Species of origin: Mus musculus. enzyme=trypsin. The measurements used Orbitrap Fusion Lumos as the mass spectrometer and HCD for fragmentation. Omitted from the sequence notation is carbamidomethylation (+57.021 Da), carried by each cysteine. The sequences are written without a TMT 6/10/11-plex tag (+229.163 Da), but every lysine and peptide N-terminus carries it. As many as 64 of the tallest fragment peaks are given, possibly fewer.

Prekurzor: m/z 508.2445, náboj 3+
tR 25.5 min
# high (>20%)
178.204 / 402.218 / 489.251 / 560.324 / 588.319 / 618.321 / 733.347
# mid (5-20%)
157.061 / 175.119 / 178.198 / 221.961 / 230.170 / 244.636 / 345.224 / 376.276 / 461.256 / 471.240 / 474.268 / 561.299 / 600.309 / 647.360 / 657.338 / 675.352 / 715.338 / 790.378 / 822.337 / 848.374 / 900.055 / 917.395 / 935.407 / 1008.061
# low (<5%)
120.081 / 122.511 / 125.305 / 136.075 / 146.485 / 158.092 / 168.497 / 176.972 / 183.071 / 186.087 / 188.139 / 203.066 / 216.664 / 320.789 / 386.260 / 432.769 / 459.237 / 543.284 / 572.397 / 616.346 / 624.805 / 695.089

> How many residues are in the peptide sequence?
A total of 13 residues.

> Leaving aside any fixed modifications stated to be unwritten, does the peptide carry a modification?
Yes. What should be reported: deamidation on N7.

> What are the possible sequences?
- GDSVSDN[Deamidated]GSEAVR: 99%

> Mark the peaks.
158.09 [y1-NH3+], 175.12 [y1+], 203.07 [internal-DS], 230.17 [whole tag], 345.22 [y3+], 402.22 [b2+], 461.26 [a3+], 471.24 [b3-H2O+], 474.27 [y4+], 489.25 [b3+], 543.28 [y5-H2O+], 560.32 [a4+], 561.30 [y5+], 588.32 [b4+], 600.31 [y6-H2O+], 618.32 [y6+], 647.36 [a5+], 657.34 [b5-H2O+], 675.35 [b5+], 715.34 [y7-H2O+], 733.35 [y7+], 790.38 [b6+], 848.37 [y8+], 917.40 [y9-H2O+], 935.41 [y9+]